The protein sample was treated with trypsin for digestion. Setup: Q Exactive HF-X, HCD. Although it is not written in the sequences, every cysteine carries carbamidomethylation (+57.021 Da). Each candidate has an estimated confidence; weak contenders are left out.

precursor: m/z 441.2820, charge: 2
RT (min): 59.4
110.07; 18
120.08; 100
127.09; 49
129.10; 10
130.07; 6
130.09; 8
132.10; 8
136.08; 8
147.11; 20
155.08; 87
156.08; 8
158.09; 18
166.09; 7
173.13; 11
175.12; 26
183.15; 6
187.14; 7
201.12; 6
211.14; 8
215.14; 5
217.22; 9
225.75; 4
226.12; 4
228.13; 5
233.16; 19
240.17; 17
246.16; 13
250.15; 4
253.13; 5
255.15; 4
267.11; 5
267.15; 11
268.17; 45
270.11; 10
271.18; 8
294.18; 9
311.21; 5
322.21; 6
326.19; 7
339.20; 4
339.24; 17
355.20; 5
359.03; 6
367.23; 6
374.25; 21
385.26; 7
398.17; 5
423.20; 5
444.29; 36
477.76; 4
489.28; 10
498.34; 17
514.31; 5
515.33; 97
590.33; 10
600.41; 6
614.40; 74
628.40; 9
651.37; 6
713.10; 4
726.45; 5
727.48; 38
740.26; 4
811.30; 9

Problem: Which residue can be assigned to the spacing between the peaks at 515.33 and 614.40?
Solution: The distance between the peaks is 99.07, which fits the residue mass of valine (V), 99.07.

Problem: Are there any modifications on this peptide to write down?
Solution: Modifications to report: none.

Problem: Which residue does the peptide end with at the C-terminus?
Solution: R = arginine.

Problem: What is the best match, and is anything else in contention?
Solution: GPLVAGVLR - 99%

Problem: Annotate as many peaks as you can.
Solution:
* 175.12 = y1
* 444.29 = y4
* 515.33 = y5
* 614.40 = y6
* 727.48 = y7
* 155.08 = b2
* 268.17 = b3
* 367.23 = b4
* 158.09 = y1-NH3
* 271.18 = y2-NH3
* 250.15 = b3-H2O
* 127.09 = a2
* 240.17 = a3
* 339.24 = a4
* 183.15 = internal PL-CO
* 211.14 = internal PL
* 228.13 = internal VAG